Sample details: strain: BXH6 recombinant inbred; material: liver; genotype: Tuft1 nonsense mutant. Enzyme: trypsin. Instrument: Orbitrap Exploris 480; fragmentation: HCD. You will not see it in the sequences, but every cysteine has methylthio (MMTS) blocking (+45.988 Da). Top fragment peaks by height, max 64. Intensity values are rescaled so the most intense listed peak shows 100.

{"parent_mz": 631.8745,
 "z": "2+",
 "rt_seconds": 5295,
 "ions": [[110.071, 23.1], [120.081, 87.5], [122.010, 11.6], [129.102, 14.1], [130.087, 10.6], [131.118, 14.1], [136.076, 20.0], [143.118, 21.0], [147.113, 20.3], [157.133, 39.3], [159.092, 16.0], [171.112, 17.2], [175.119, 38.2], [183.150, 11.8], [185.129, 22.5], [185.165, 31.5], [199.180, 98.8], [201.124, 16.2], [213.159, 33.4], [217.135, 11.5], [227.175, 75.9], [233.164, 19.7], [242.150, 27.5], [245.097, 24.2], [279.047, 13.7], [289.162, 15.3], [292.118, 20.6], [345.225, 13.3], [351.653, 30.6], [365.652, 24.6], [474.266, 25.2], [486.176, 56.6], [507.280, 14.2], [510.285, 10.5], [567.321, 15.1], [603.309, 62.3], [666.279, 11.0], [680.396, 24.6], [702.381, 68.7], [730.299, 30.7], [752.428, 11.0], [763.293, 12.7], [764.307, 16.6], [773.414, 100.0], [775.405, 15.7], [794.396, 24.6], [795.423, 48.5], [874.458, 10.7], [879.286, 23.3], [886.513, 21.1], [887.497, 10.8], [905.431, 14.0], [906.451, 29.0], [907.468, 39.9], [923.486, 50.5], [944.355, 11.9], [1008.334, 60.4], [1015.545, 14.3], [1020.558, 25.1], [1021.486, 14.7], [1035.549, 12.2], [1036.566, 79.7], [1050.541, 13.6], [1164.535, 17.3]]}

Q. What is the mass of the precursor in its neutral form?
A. First m/z − 1.00728, then × 2: 1261.734 Da.

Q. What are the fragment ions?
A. 147.113 [y1]; 510.285 [y4]; 567.321 [y5]; 680.396 [y6]; 795.423 [y7]; 923.486 [y8]; 1036.566 [y9]; 227.175 [b2]; 129.102 [y1-H2O]; 130.087 [y1-NH3]; 906.451 [y8-NH3]; 199.180 [a2]; 136.076 [Imm-Y]

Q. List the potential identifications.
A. LLLQDLGYTVK
Probability: 99%
Probable second peptide in the scan: HSM[+15.9949]NPFCEIAVEEAVR, 3+, precursor 631.95. Ions: 175.119 [y1]; 345.225 [y3]; 474.266 [y4]; 486.176 [b4]; 603.309 [y5]; 702.381 [y6]; 730.299 [b6]; 773.414 [y7]; 1008.334 [b8]; 1015.545 [y9]; 1164.535 [y10]